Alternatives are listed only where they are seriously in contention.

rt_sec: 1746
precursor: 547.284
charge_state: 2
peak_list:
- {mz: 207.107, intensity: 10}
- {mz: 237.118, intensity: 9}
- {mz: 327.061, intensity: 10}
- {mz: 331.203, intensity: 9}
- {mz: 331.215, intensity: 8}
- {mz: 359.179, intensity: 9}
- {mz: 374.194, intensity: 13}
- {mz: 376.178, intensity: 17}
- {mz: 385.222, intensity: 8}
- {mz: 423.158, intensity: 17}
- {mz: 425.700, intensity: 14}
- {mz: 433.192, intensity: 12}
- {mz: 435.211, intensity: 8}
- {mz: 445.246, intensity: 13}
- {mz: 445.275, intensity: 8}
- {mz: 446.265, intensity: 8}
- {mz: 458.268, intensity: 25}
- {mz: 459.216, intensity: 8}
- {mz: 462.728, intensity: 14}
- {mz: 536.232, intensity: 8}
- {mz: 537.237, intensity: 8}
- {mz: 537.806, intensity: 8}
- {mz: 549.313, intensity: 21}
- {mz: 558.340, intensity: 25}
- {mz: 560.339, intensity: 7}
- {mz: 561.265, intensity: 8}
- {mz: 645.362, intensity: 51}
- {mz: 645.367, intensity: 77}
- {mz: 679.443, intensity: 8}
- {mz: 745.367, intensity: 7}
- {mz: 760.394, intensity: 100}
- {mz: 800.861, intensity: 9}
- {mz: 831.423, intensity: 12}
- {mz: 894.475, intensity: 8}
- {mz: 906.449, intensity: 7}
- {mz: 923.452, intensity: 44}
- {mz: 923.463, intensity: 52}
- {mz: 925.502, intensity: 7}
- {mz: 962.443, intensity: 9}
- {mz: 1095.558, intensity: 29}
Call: GIYDSLNVGR (99%)
PTMs: none | Molecular formula: C47H76N14O16 | Theoretical neutral mass: 1092.5564 Da | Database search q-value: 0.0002 | Neutral mass: 1092.553 Da | Order not fixed by the main ion series: G1-I2, V8-R10
Explained peaks:
mz,ion
331.215,y3
445.246,y4
536.232,b5
558.340,y5
645.367,y6
760.394,y7
906.449,y8-NH3
923.463,y8

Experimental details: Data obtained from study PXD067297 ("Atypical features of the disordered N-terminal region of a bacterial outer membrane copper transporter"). The sample was sourced from Caulobacter vibrioides NA1000. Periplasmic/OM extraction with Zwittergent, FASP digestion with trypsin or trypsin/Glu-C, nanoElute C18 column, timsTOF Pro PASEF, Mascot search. The sample: strain: NA1000; medium: PYE. Protease for the digest: trypsin. Tandem mass spectra were obtained on timsTOF Pro.